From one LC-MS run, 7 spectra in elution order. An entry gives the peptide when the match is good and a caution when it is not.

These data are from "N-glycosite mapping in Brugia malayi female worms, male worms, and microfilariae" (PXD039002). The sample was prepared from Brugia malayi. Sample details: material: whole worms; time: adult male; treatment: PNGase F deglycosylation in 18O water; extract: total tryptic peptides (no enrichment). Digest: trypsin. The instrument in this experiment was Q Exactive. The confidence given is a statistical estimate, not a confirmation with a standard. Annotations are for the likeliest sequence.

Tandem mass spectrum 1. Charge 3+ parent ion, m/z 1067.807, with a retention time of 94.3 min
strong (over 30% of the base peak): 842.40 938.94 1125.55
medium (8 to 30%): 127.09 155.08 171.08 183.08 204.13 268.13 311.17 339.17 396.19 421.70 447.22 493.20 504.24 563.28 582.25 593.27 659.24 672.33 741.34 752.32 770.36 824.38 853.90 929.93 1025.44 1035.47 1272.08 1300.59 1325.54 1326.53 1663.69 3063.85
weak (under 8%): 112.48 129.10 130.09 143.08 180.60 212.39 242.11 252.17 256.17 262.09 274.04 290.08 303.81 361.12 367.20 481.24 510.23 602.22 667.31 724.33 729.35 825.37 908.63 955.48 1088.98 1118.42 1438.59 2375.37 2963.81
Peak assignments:
y2 +GK	204.13
y4 +NE	447.22
y5 +G	504.24
y7 +PA	672.33
y8 +G	729.35
y9 +P(ox)	842.40
y9++	421.70
y10 +L	955.48
y12 +P(ox)G	1125.55
y12++	563.28
y16++	741.34
y19++ +PAG	853.90
y21++ +P(ox)G	938.94
y24++ +NGE	1088.98
y28++	1272.08
y29++ +G	1300.59
b2 +C(cam)E	290.08
b3 +A	361.12
b6 +GP(ox)A	602.22
b7 +G	659.24
b11	1025.44
b14 +NGE	1325.54
b15 +P(ox)	1438.59
b18 +GPA	1663.69
y1-H2O	129.10
y1-NH3	130.09
y9-H2O	824.38
y9-NH3	825.37
y21-H2O++	929.93
a2	262.09
GP-CO internal	127.09
GP(ox)-CO internal	143.08
GP internal	155.08
GP(ox) internal	171.08
AGP(ox) internal	242.11
GPP(ox) internal	268.13
P(ox)AGP internal	339.17
PP(ox)GV internal	367.20
P(ox)GPAG internal	396.19
PP(ox)GVN internal	481.24
P(ox)GPAGN internal	510.23
b14 iso1	1326.53
Best hit: C(cam)EAGP(ox)AGPP(ox)GVNGEP(ox)GPAGPDGSP(ox)GLP(ox)GPAGNEGK
Certainty: 0.70

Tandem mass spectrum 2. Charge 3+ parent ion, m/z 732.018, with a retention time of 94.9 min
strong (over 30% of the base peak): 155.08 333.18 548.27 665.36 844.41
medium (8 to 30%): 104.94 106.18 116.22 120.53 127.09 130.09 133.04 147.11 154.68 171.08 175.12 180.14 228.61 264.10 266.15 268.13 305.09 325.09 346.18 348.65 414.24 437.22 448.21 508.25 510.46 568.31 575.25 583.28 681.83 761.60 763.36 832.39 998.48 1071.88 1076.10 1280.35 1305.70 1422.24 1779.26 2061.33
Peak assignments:
y1 +K	147.11
y4 +DGE	448.21
y8	844.41
y10 +PG	998.48
y11++ +P	548.27
y14++ +PP(ox)G	681.83
b6	508.25
b10	832.39
y1-NH3	130.09
GP(ox)P internal	268.13
PGPQG internal	437.22
Best hit: GAPGPQGP(ox)PGPP(ox)GPPGP(ox)P(ox)GLDGEK
Certainty: 0.15
Close rivals: GAPGPQGPP(ox)GP(ox)PGPPGP(ox)P(ox)GLDGEK (confidence 0.15)

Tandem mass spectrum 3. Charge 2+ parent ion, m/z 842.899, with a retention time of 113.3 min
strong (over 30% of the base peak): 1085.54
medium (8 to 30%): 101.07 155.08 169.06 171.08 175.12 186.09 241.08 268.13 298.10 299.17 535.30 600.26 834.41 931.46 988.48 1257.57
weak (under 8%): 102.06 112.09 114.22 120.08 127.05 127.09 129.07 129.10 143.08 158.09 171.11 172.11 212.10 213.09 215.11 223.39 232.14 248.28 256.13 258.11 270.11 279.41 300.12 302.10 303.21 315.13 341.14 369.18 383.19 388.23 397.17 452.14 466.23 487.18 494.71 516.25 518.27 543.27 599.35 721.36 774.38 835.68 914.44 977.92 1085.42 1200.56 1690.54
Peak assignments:
y1 +R	175.12
y2 +G	232.14
y4 +GV	388.23
y5 +F	535.30
y7 +GE	721.36
y8 +P(ox)	834.41
y9 +P	931.46
y9++	466.23
y10 +G	988.48
y11 +P	1085.54
y11++	543.27
y12 +D	1200.56
y13 +G	1257.57
b2 +IG	171.11
b3 +Q	299.17
b6 +EGD	600.26
y1-NH3	158.09
y2-NH3	215.11
y5-NH3	518.27
y9-NH3	914.44
PG-CO internal	127.09
P(ox)G-CO internal	143.08
PG internal	155.08
P(ox)G internal	171.08
GQ internal	186.09
DP internal	213.09
QE internal	258.11
GPP(ox) internal	268.13
GDP internal	270.11
P(ox)GE internal	300.12
EGD internal	302.10
GQE internal	315.13
PP(ox)GE internal	397.17
immonium Q	101.07
immonium E	102.06
immonium R-NH3	112.09
immonium F	120.08
Best hit: IGQEGDPGPP(ox)GEFGVGR
Certainty: 0.75

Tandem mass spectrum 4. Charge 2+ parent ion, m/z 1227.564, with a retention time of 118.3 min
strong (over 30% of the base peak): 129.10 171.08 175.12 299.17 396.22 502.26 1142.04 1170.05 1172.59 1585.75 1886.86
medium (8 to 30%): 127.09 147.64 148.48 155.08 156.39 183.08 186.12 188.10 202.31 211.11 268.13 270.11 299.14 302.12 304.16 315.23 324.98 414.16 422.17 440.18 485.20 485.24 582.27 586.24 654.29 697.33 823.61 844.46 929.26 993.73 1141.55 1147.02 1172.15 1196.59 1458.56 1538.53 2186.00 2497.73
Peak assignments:
y1 +R	175.12
y2 +E	304.16
y4 +PT	502.26
y7 +TQL	844.46
y10 +AQE	1172.59
y14	1585.75
y17 +P(ox)GM	1886.86
y21++	1141.55
y22++ +G	1170.05
b3 +DGP	270.11
b5 +P(ox)G	440.18
y4-NH3	485.24
b5-H2O	422.17
GPP(ox) internal	268.13
P(ox)GQ internal	299.14
P(ox)GK internal	299.17
P(ox)GM internal	302.12
PP(ox)GK internal	396.22
P(ox)GQD internal	414.16
P(ox)GQDA internal	485.20
Best hit: DGPP(ox)GKP(ox)GMP(ox)GQDAQETQLPTER
Certainty: 0.60
Close rivals: DGPP(ox)GKPGM(ox)P(ox)GQDAQETQLPTER (confidence 0.15)

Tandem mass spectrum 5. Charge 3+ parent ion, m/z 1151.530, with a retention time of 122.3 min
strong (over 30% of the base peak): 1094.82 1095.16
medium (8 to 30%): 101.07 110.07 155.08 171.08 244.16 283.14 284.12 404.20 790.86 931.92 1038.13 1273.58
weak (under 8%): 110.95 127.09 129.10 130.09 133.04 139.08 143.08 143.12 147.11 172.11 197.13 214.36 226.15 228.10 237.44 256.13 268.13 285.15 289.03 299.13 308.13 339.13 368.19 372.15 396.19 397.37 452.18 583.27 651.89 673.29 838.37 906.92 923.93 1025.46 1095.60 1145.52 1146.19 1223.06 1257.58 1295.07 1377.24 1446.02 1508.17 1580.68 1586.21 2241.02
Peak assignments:
y1 +K	147.11
y2 +P	244.16
y3 +C(cam)	404.20
y12	1273.58
y15 +P(ox)GH	1580.68
y15++	790.86
y18++ +PGQ	931.92
y24++	1223.06
y26++ +GS	1295.07
y30++	1508.17
y33+++ +P(ox)GP	1094.82
y1-H2O	129.10
y1-NH3	130.09
y2-H2O	226.15
y25-H2O++	1257.58
a2	143.12
precursor-H2O+++	1145.52
P(ox)GP internal	268.13
PGQ internal	283.14
PGE internal	284.12
P(ox)GQ internal	299.13
P(ox)GH internal	308.13
PP(ox)GQ internal	396.19
PGEIGE internal	583.27
immonium Q	101.07
immonium H	110.07
immonium C(cam)	133.04
y33+++ iso1	1095.16
Best hit: GLP(ox)GPP(ox)GQQGSPGEIGEPGQP(ox)GHP(ox)GQSGEQGIC(cam)PK
Certainty: 0.30

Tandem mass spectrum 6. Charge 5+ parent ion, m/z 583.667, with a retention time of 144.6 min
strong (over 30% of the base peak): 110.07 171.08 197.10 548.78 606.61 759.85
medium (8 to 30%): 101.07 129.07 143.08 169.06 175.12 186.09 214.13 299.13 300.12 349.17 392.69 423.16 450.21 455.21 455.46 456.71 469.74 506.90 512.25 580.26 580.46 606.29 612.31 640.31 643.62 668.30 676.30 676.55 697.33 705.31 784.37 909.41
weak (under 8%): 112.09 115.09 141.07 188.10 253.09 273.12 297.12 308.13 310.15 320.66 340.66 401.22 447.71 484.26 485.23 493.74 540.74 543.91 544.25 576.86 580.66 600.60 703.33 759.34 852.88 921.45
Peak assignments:
y1 +R	175.12
y6	612.31
y9++ +P(ox)GR	469.74
y11++ +GT	548.78
y12++ +D	606.29
y13+++ +H	450.21
y14++ +G	703.33
y15++ +P(ox)	759.85
y15+++	506.90
y17++ +GE	852.88
y18++ +P(ox)	909.41
y18+++	606.61
y20+++ +GQ	668.30
b2 +GR	214.13
b5 +P(ox)GQ	512.25
b6 +Q	640.31
b6++	320.66
b7 +G	697.33
b7++	349.17
b8 +S	784.37
b8++	392.69
b9++ +Q	456.71
b10++ +G	485.23
y9-NH3	921.45
b2-NH3	197.10
b3-NH3	310.15
b7-NH3++	340.66
b9-H2O++	447.71
b11-NH3++	540.74
a5	484.26
precursor-NH3^5	580.26
P(ox)G-CO internal	143.08
P(ox)G internal	171.08
GQ internal	186.09
HD internal	253.09
QGS internal	273.12
P(ox)GQ internal	299.13
P(ox)GE internal	300.12
P(ox)GH internal	308.13
P(ox)GHD internal	423.16
immonium Q	101.07
immonium H	110.07
immonium R-NH3	112.09
precursor-NH3^5 iso1	580.46
precursor-NH3^5 iso2	580.66
Best hit: GRP(ox)GQQGSQGQP(ox)GEP(ox)GHDGTP(ox)GRP(ox)GPP(ox)GR
Certainty: 0.65

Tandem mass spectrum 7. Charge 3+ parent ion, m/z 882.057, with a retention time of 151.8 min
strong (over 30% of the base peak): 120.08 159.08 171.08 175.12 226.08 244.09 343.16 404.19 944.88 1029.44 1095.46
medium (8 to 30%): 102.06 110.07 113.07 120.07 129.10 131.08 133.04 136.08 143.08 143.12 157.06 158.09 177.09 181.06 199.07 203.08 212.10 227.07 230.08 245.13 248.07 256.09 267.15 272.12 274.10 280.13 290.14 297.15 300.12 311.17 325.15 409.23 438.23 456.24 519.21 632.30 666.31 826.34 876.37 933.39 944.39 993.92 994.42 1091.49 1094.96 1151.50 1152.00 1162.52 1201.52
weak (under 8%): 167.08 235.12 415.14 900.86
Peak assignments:
y1 +R	175.12
y2 +D	290.14
y3 +N	404.19
y4 +N(deam)	519.21
y5 +I	632.30
y7 +ED	876.37
y9 +SK	1091.49
y10 +A	1162.52
y15++	900.86
y16++ +S	944.39
y17++ +V	993.92
y18++ +A	1029.44
y19++ +M	1094.96
y20++ +L	1151.50
b2 +EN	244.09
b3 +V	343.16
b4 +L	456.24
y1-NH3	158.09
b2-H2O	226.08
b2-NH3	227.07
b3-H2O	325.15
b4-H2O	438.23
a1	102.06
AS-CO internal	131.08
AS internal	159.08
MA internal	203.08
N(deam)N internal	230.08
LM internal	245.13
SC(cam) internal	248.07
DAS-H2O internal	256.09
DAS internal	274.10
immonium F	120.08
immonium C(cam)	133.04
y16++ iso1	944.88
y17++ iso1	994.42
y19++ iso1	1095.46
y20++ iso1	1152.00
Best hit: ENVLMAVSC(cam)DTFDASKEDIN(deam)NDR
Certainty: 0.95